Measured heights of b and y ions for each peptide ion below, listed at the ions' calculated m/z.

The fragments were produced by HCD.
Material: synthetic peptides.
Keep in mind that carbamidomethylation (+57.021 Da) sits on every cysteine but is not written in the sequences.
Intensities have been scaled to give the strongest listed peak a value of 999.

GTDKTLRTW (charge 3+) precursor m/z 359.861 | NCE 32
159.076 91 b2
205.097 160 y1
306.145 94 y2
386.719 36 b7²⁺
402.198 16 b4
402.740 72 y6²⁺
437.243 83 b8²⁺
460.253 57 y7²⁺
462.246 340 y3
503.246 32 b5
575.330 493 y4
676.378 999 y5
804.473 57 y6

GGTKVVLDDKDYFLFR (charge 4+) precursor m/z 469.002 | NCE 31
115.050 40 b2
161.597 11 y2²⁺
175.119 261 y1
216.098 11 b3
218.139 55 y3²⁺
271.668 9 b6²⁺
291.674 12 y4²⁺
322.187 967 y2
344.193 78 b4
435.271 999 y3
443.261 521 b5
444.559 5 y10³⁺
494.766 182 y7²⁺
507.285 12 b10²⁺
542.330 634 b6
552.280 284 y8²⁺
564.798 249 b11²⁺
582.340 242 y4
586.986 15 y14³⁺
605.993 14 y15³⁺
609.793 583 y9²⁺
646.330 160 b12²⁺
655.414 65 b7
666.335 260 y10²⁺
715.869 35 y11²⁺
719.864 21 b13²⁺
745.403 228 y5
765.404 36 y12²⁺
770.441 31 b8
860.430 339 y6
885.468 31 b9
988.525 31 y7
1013.563 9 b10
1103.552 19 y8
1128.589 16 b11
1218.579 18 y9
1331.663 7 y10

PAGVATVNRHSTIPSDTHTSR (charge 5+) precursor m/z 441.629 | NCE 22
169.097 27 b2
226.119 13 b3
250.632 29 y4²⁺
262.151 10 y2
300.811 135 y8³⁺
301.156 390 y5²⁺
325.187 30 b4
335.186 19 b10³⁺
338.505 10 y9³⁺
363.199 83 y3
364.197 56 b11³⁺
396.224 32 b5
397.879 156 b12³⁺
402.186 32 y7²⁺
435.574 161 b13³⁺
450.712 999 y8²⁺
497.272 42 b6
498.918 16 y13³⁺
500.258 29 y4
502.275 66 b10²⁺
507.254 62 y9²⁺
535.278 236 b16³⁺
536.933 102 y14³⁺
545.791 29 b11²⁺
569.956 62 y15³⁺
596.315 149 b12²⁺
601.294 23 y11²⁺
601.305 23 y5
603.638 29 y16³⁺
627.317 17 y17³⁺
652.857 65 b13²⁺
716.332 22 y6
803.364 23 y7
900.417 22 y8

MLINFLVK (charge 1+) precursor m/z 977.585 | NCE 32
147.113 342 y1
245.132 888 b2
246.181 418 y2
358.216 311 b3
359.265 999 y3
472.259 570 b4
506.334 782 y4
619.327 810 b5
732.411 207 b6

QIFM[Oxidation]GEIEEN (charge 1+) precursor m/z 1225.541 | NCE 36
133.061 309 y1
242.150 999 b2
262.103 108 y2
389.218 727 b3
536.254 123 b4
722.318 143 b6

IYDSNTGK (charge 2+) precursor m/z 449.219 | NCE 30
147.113 47 y1
204.134 58 y2
277.155 83 b2
305.182 90 y3
392.182 8 b3
392.677 17 y7²⁺
419.225 35 y4
506.257 239 y5
621.284 999 y6
784.347 837 y7

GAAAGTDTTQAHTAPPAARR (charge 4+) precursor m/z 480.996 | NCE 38
129.066 903 b2
175.119 344 y1
200.103 999 b3
271.140 106 b4
285.677 81 y5²⁺
326.186 86 y9³⁺
334.204 511 y6²⁺
369.722 166 y7²⁺
420.246 333 y8²⁺
426.234 120 y12³⁺
459.916 102 y13³⁺
473.294 55 y4
488.775 476 y9²⁺
498.259 120 y14³⁺
524.294 602 y10²⁺
531.941 145 y15³⁺
550.948 57 y16³⁺
570.347 192 y5
588.323 484 y11²⁺
638.847 765 y12²⁺
667.400 363 y6
689.371 904 y13²⁺
746.884 809 y14²⁺
797.408 114 y15²⁺
825.919 252 y16²⁺
839.485 106 y8
861.438 38 y17²⁺
976.544 31 y9